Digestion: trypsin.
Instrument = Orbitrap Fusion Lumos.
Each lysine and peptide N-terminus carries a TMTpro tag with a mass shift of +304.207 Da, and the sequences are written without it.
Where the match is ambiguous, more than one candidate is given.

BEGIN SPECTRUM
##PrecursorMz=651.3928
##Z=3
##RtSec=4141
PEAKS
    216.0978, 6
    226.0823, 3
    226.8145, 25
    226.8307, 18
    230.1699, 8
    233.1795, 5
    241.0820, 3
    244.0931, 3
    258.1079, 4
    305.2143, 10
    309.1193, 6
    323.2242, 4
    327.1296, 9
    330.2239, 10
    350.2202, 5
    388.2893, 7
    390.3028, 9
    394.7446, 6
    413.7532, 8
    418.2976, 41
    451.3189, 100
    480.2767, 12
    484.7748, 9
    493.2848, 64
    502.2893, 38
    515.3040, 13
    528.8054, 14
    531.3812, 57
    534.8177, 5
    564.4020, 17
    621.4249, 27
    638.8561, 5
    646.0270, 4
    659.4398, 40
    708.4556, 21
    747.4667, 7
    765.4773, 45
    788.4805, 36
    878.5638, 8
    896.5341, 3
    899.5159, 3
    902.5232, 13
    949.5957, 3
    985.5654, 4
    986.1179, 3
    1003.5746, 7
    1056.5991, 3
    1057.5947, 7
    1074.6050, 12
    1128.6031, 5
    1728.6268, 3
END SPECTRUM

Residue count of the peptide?
13 residues long.

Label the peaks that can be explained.
y(1) (451.3189); y(2) (564.4020); y(3) (621.4249); y(4) (708.4556); y(5) (765.4773); y(6) (878.5638); y(7) (949.5957); b(1) (418.2976); b(2) (531.3812); b(3) (659.4398); b(4) (788.4805); b(5) (902.5232); b(6) (1003.5746); b(7) (1074.6050); y(5)-H2O (747.4667); y(10)-NH3++ (638.8561); b(6)-H2O (985.5654); b(7)-H2O (1056.5991); a(1) (390.3028); int(NT) (216.0978); int(EN-H2O) (226.0823); int(EN) (244.0931); int(QE) (258.1079); tag ion (305.2143)

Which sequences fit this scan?
IIQENTALGSGIK
Certainty: secure, 99%
Runners-up: none found

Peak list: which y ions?
y1, y2, y3, y4, y5, y6 and y7.

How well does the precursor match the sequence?
The deviation from the calculated m/z of 651.3939 is -1.7 ppm.

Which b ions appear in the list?
b1, b2, b3, b4, b5, b6 and b7.

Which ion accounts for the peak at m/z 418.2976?
The peak at m/z 418.2976 comes from b(1), that is, the first residue (I), charge 1+.